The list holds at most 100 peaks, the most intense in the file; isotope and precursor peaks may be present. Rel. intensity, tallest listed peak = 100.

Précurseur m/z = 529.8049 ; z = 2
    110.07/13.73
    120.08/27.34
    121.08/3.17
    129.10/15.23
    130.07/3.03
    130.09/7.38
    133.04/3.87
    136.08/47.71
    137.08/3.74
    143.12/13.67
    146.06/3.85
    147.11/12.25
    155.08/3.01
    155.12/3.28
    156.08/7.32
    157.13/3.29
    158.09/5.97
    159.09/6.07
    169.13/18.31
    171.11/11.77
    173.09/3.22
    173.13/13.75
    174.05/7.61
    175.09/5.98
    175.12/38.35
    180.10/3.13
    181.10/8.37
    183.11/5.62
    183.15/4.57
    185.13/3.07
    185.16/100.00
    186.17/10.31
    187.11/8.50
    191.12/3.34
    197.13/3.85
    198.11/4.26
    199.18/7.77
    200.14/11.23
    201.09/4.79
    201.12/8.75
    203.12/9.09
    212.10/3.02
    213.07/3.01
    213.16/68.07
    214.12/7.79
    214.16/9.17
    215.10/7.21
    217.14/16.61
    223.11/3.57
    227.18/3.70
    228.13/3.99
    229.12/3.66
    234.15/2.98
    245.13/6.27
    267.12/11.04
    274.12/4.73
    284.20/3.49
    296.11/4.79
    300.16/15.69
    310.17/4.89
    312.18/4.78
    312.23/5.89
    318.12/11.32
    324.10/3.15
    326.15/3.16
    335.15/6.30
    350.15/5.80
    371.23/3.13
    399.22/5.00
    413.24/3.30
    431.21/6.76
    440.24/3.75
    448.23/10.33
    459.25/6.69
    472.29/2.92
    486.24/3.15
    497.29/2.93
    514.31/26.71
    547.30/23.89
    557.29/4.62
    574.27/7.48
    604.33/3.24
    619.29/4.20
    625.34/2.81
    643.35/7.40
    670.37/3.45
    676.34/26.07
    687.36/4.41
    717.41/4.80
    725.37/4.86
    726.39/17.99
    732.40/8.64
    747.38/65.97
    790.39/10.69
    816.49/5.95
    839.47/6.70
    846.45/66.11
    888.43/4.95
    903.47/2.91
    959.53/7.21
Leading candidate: VLVAEVLC[Carbamidomethyl]R
Assignment confidence: very high
Modified residues: carbamidomethylation on C8 | Formula: C46H83N13O13S | Error: -0.1 ppm | Residues whose order the peaks leave open: none
Peak labels: imm(C(cam)) 133.04, int. VA-CO 143.12, y1-NH3 158.09, int. VA 171.11, int. AE-CO 173.09, y1 175.12, a2 185.16, a2 isotope 186.17, int. AE 201.09, int. EV-CO 201.12, b2 213.16, b2 isotope 214.16, int. EV 229.12, int. LC[Carbamidomethyl] 274.12, int. LVA 284.20, int. VAE 300.16, b3 312.23, y2-NH3 318.12, y2 335.15, int. VAEV 399.22, int. LVAE 413.24, y3-NH3 431.21, y3 448.23, y4 547.30, y5 676.34, y6 747.38, y7 846.45, y8 959.53

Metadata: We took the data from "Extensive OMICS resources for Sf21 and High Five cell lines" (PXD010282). Species listed for the study: Spodoptera frugiperda and Trichoplusia ni. Proteins were subjected to digestion with trypsin. The peak lists were processed by MaxQuant, which moves fragments of known charge to their 1+ m/z.